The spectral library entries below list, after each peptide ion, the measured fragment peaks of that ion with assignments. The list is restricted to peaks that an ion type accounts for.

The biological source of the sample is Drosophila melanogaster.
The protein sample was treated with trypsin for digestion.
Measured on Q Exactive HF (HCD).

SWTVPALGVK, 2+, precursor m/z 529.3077
{129.10, 24} [y1-H2O]  {130.09, 11} [y1-NH3]
{147.11, 21} [y1]  {159.09, 13} [imm(W)]
{169.10, 14} [int(PA)]  {173.13, 11} [int(TV-CO)]
{183.11, 9} [int(TV-H2O)]  {201.12, 11} [int(TV)]
{246.12, 76} [a2]  {274.12, 40} [b2]
{282.18, 11} [int(PAL)]  {292.69, 10} [y6^2]
{303.20, 18} [y3]  {339.20, 20} [int(PALG)]
{357.16, 17} [b3-H2O]  {375.17, 9} [b3]
{416.29, 16} [y4]  {438.27, 18} [int(PALGV)]
{487.32, 7} [y5]  {584.38, 100} [y6]
{683.44, 15} [y7]  {784.49, 44} [y8]
Match probability: 99%

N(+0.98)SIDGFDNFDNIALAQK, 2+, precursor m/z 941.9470
{101.07, 33} [imm(Q)]  {120.08, 100} [imm(F)]
{129.10, 55} [y1-H2O]  {130.09, 15} [y1-NH3]
{147.11, 43} [y1]  {173.13, 20} [int(SI-CO)]
{175.07, 16} [a2]  {200.10, 22} [int(AQ)]
{201.12, 19} [int(SI)]  {203.07, 28} [b2]
{228.13, 13} [int(NI)]  {229.12, 18} [int(ID)]
{257.16, 22} [y2-H2O]  {258.14, 40} [y2-NH3]
{275.17, 26} [y2]  {298.14, 32} [b3-H2O]
{320.12, 21} [int(DGF)]  {346.21, 83} [y3]
{413.17, 15} [b4-H2O]  {431.18, 17} [b4]
{459.29, 52} [y4]  {530.33, 73} [y5]
{643.42, 16} [y6]  {757.46, 25} [y7]
{872.48, 35} [y8]  {1019.55, 18} [y9]
{1133.59, 17} [y10]  {1134.60, 18} [y10+i]
{1248.62, 28} [y11]  {1452.72, 17} [y13]
{1453.71, 18} [y13+i]
Match probability: 98%

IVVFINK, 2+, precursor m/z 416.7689
{120.08, 31} [imm(F)]  {129.10, 41} [y1-H2O]
{130.09, 11} [y1-NH3]  {147.11, 24} [y1]
{171.15, 7} [int(VV-CO)]  {185.16, 100} [a2]
{199.14, 9} [int(VV)]  {213.16, 33} [b2]
{219.15, 21} [int(VF-CO)]  {228.13, 7} [int(IN)]
{243.15, 6} [y2-H2O]  {244.13, 16} [y2-NH3]
{247.14, 37} [int(VF)]  {261.16, 58} [y2]
{346.21, 9} [int(VVF)]  {360.23, 8} [y6^2]
{374.24, 30} [y3]  {375.20, 5} [int(FIN)]
{521.31, 28} [y4]  {620.38, 39} [y5]
{719.45, 12} [y6]
Match probability: 99%

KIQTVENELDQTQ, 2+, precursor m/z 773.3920
{101.07, 28} [imm(Q)]  {102.06, 12} [imm(E)]
{130.05, 55} [y1-NH3]  {147.08, 100} [y1]
{230.11, 32} [y2-H2O]  {231.10, 13} [y2-NH3]
{244.09, 27} [int(EN)]  {248.12, 95} [y2]
{327.13, 8} [int(DQT-H2O)]  {345.14, 10} [int(DQT)]
{357.18, 11} [int(NEL)]  {358.17, 17} [y3-H2O]
{370.25, 17} [b3]  {473.20, 11} [y4-H2O]
{552.35, 13} [b5-H2O]  {570.36, 25} [b5]
{699.40, 13} [b6]  {925.47, 8} [b8-NH3]
{942.49, 41} [b8]  {1055.58, 18} [b9]
{1170.60, 25} [b10]
Match probability: 99%